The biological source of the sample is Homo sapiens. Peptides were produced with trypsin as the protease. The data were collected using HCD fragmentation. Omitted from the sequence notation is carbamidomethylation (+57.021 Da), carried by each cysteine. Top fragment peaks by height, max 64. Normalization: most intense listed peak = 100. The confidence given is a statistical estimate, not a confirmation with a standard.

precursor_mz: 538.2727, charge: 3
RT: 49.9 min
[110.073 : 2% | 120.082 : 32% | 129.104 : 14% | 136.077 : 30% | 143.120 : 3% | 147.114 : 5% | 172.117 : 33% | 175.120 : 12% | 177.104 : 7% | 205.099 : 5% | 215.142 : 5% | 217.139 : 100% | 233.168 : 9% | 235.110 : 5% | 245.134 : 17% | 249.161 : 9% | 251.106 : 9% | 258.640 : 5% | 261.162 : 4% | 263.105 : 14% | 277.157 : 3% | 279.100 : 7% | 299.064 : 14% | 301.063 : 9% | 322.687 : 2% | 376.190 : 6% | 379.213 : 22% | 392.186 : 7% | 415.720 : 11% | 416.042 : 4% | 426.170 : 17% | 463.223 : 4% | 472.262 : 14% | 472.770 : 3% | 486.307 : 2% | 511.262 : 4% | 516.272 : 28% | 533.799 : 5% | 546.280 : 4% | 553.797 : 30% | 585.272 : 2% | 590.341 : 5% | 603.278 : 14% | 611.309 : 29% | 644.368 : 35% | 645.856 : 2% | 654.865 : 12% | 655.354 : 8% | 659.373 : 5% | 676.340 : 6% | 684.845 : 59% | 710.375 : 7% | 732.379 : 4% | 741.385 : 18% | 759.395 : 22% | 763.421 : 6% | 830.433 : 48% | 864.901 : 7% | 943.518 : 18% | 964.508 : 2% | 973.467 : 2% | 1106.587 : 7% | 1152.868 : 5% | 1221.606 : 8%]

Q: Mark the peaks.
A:
y1 175.120
y3 379.213
y4 516.272
y4^2 258.640
y5 644.368
y5^2 322.687
y6 759.395
y7 830.433
y7^2 415.720
y8 943.518
y8^2 472.262
y9 1106.587
y9^2 553.797
y10 1221.606
y10^2 611.309
y11^2 684.845
y12^2 741.385
b2 245.134
y12-18^2 732.379
a2 217.139
int(GF-28) 177.104
int(GF) 205.099
int(LF-28) 233.168
int(FD-28) 235.110
int(YL-28) 249.161
int(DY-28) 251.106
int(LF) 261.162
int(FD) 263.105
int(YL) 277.157
int(DY) 279.100
int(LFD) 376.190
int(DYL) 392.186
int(FDY) 426.170
int(DYLA) 463.223
immonium H 110.073
immonium F 120.082
immonium Y 136.077

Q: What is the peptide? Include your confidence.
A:
1) MLFDYLADKHGFR (firm, 99%)

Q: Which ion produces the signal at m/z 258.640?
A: At m/z 258.640 the ion is y4^2, which denotes the last 4 residues (HGFR), charge 2+.

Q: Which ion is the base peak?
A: That peak, m/z 217.139, is a2: the first 2 residues (ML), charge 1+, minus CO.

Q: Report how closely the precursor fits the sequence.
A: The mass error is +5.9 ppm, as the calculated m/z is 538.2695.